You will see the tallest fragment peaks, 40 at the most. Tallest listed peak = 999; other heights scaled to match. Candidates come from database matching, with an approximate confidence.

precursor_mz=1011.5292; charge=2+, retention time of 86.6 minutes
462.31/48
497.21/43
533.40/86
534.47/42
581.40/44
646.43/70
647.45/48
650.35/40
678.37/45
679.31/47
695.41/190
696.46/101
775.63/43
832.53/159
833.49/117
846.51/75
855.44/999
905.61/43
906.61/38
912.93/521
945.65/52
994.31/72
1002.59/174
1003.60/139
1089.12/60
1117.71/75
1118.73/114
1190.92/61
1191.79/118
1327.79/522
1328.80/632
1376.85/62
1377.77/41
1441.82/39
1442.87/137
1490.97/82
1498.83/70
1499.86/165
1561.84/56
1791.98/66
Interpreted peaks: 462.31 y4, 533.40 y5, 581.40 b6, 646.43 y6, 678.37 b7-17, 695.41 b7, 696.46 b7 13C, 832.53 y8, 855.44 y17^2, 905.61 b9, 912.93 y18^2, 945.65 y9, 1117.71 y11, 1190.92 b12, 1327.79 y13, 1376.85 b14, 1377.77 b14 13C, 1441.82 y14, 1498.83 y15
Candidates, best first:
1) VVDPLGNPIDGLGEIATEGR (firm)
Mods: none
Molecular formula: C87H144N24O31
Calculated monoisotopic mass: 2021.0429 Da
Matched intensity: 58%
Organism: Streptomyces venezuelae
Residues the ladder does not order: P4-L5, P8-I9, D10-G11, G13-E14, T17-R20

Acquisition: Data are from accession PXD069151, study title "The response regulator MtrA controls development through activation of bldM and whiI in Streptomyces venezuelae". The sample originates from Streptomyces venezuelae. Recorded for this sample: strain: NRRL B-65442; material: mycelium from agar colonies; time: 5 days; mixed channels: wild type and mtrA deletion, each on MYM agar and R2YE agar; genome: NZ_CP018074.1. Digestion enzyme: trypsin. The instrument was Orbitrap Eclipse, and the fragmentation method was CID. Fragment masses are of low resolution, good to about 0.5 m/z.